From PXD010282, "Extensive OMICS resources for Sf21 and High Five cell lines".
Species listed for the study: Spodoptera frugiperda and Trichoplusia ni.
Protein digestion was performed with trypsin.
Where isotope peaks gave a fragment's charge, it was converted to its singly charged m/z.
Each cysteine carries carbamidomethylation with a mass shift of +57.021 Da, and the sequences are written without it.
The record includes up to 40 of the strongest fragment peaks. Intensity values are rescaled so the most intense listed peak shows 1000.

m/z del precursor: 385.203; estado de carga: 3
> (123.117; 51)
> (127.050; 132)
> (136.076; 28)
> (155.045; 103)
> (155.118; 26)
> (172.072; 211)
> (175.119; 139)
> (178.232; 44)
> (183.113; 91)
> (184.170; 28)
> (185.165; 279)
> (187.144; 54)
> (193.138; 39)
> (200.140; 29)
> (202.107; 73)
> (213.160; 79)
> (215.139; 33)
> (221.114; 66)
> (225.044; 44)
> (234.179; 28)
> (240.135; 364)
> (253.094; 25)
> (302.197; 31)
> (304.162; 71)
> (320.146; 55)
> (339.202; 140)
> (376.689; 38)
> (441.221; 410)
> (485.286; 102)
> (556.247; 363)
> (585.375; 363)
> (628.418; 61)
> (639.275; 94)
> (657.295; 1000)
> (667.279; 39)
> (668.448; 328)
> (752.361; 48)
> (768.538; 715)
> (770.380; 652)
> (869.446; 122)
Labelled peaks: 175.119 = y1 +R, 304.162 = y2 +E, 441.221 = y3 +H, 221.114 = y3++, 556.247 = y4 +D, 657.295 = y5 +T, 770.380 = y6 +L, 869.446 = y7 +V, 172.072 = b2 +GN, 320.146 = y5-H2O++, 376.689 = y6-H2O++, 155.045 = b2-NH3, 185.165 = int IV-CO, 187.144 = int LT-CO, 213.160 = int IV, 215.139 = int LT, 253.094 = int DH
Peptide candidates: {"GNIVLTDHER": "confident"}
Mods: none; Formula: C48H80N16O17; Calculated mass: 1152.5887 Da; Bonds covered: 8 of 9; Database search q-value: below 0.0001; From protein: Nuclear export mediator factor NEMF (LOC113504953, A0A7E5WRL0); Residues: 119-128; Order not fixed by the main ion series: G1-N2